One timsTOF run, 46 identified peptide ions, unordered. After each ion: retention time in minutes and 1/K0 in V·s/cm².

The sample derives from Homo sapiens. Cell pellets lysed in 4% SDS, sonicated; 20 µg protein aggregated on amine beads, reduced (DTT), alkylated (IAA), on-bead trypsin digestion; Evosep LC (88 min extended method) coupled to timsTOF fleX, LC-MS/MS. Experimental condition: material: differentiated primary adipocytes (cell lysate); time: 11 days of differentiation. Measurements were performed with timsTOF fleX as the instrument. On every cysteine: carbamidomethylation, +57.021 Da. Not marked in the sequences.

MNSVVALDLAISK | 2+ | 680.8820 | 50.7 min | 0.937
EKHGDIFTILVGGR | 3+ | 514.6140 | 48.7 min | 0.764
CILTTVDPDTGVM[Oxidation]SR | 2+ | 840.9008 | 28.7 min | 1.039
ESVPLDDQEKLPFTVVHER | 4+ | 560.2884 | 36.5 min | 0.839
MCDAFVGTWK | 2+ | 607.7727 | 38.0 min | 0.878
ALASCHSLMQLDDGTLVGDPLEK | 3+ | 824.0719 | 50.5 min | 0.931
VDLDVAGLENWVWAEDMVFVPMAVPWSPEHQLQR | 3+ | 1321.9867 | 80.6 min | 1.139
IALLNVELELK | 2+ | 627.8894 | 61.7 min | 0.941
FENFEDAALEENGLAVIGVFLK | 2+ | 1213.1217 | 80.5 min | 1.300
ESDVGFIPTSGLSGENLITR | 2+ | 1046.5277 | 53.8 min | 1.178
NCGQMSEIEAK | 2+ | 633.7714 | 7.1 min | 0.908
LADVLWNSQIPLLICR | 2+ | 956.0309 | 78.4 min | 1.159
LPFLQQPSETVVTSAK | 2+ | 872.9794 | 42.7 min | 1.091
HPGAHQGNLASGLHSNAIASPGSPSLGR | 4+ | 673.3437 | 16.2 min | 0.901
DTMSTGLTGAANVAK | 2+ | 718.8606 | 20.5 min | 0.964
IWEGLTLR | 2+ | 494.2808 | 43.1 min | 0.831
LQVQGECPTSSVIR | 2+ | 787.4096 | 20.1 min | 1.010
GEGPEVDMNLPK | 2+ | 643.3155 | 26.5 min | 0.925
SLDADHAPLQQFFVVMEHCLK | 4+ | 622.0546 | 78.9 min | 0.873
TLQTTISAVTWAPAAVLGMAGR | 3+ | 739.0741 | 79.6 min | 1.007
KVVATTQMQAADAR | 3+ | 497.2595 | 5.7 min | 0.816
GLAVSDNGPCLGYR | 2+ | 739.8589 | 27.4 min | 0.936
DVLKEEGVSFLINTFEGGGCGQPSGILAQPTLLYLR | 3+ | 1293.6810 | 79.9 min | 1.135
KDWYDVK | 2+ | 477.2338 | 14.8 min | 0.804
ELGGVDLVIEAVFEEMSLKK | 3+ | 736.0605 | 80.5 min | 0.939
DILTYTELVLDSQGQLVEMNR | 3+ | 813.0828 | 80.0 min | 1.012
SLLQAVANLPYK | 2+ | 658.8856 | 57.2 min | 0.980
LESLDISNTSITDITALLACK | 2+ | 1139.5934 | 79.4 min | 1.332
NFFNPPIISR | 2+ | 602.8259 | 47.5 min | 0.902
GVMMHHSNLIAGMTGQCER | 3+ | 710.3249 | 22.4 min | 0.876
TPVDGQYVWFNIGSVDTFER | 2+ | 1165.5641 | 75.1 min | 1.221
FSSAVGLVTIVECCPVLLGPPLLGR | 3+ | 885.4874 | 80.0 min | 1.041
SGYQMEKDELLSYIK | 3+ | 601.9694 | 47.7 min | 0.836
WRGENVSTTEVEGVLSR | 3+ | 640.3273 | 35.1 min | 0.818
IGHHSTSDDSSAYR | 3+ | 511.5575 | 4.2 min | 0.737
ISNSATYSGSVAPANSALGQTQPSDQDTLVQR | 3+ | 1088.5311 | 29.9 min | 1.040
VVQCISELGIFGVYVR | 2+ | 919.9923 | 74.6 min | 1.102
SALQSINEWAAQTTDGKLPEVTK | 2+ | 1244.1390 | 55.3 min | 1.366
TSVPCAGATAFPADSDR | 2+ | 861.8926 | 21.0 min | 1.049
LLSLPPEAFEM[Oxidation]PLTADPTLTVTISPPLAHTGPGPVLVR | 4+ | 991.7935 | 78.3 min | 1.151
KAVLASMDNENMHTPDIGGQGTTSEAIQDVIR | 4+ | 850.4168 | 43.9 min | 0.920
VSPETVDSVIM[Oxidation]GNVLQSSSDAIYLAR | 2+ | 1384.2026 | 70.9 min | 1.369
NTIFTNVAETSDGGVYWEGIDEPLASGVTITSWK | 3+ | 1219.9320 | 79.0 min | 1.125
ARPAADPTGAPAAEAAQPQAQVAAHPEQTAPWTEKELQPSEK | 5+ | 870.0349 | 25.6 min | 1.075
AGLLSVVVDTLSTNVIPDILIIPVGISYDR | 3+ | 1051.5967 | 81.9 min | 1.054
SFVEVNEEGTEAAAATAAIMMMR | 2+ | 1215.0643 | 79.0 min | 1.271